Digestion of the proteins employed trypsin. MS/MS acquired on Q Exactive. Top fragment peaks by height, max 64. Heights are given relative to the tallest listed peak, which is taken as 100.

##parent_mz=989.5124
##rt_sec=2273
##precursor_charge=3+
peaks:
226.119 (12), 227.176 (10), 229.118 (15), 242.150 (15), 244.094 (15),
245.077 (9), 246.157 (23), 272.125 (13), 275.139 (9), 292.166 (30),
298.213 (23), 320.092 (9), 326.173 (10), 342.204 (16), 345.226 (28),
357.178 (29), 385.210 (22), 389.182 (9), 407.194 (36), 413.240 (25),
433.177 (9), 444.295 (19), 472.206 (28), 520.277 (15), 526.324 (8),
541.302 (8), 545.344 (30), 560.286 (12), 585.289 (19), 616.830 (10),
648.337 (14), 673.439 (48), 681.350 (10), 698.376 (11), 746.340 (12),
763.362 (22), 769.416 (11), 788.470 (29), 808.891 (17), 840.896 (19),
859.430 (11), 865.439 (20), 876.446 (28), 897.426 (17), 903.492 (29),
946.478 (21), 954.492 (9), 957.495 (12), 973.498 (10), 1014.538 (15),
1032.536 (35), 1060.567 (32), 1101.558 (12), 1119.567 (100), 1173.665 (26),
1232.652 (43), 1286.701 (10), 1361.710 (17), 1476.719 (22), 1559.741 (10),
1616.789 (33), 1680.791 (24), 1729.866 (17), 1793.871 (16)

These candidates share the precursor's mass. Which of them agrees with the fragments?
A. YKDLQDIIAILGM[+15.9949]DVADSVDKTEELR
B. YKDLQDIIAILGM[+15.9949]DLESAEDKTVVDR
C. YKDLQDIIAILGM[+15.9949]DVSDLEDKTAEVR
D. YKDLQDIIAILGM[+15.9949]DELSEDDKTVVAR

D (YKDLQDIIAILGM[+15.9949]DELSEDDKTVVAR).

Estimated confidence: 0.99
Peaks accounted for: 227.176 is int. II, 229.118 is int. DL, 242.150 is int. LQ, 244.094 is int. QD, 245.077 is int. DE, 246.157 is y2, 275.139 is b2-NH3, 292.166 is b2, 298.213 is int. IIA, 320.092 is int. GM[+15.9949]D, 342.204 is int. DII, 345.226 is y3, 357.178 is int. DLQ, 389.182 is b3-H2O, 407.194 is b3, 413.240 is int. DIIA, 433.177 is int. LGM[+15.9949]D, 444.295 is y4, 472.206 is int. DLQD, 520.277 is b4, 545.344 is y5, 560.286 is y10++, 616.830 is y11++, 648.337 is b5, 673.439 is y6, 681.350 is y12++, 746.340 is b6-NH3, 763.362 is b6, 788.470 is y7, 808.891 is y15-CH4SO++, 840.896 is y15++, 859.430 is b7-NH3, 865.439 is y16-CH4SO++, 876.446 is b7, 897.426 is y16++, 903.492 is y8, 1014.538 is y9-H2O, 1032.536 is y9, 1060.567 is b9, 1101.558 is y10-H2O, 1119.567 is y10, 1173.665 is b10, 1232.652 is y11, 1361.710 is y12, 1476.719 is y13, 1616.789 is y15-CH4SO, 1680.791 is y15, 1729.866 is y16-CH4SO, 1793.871 is y16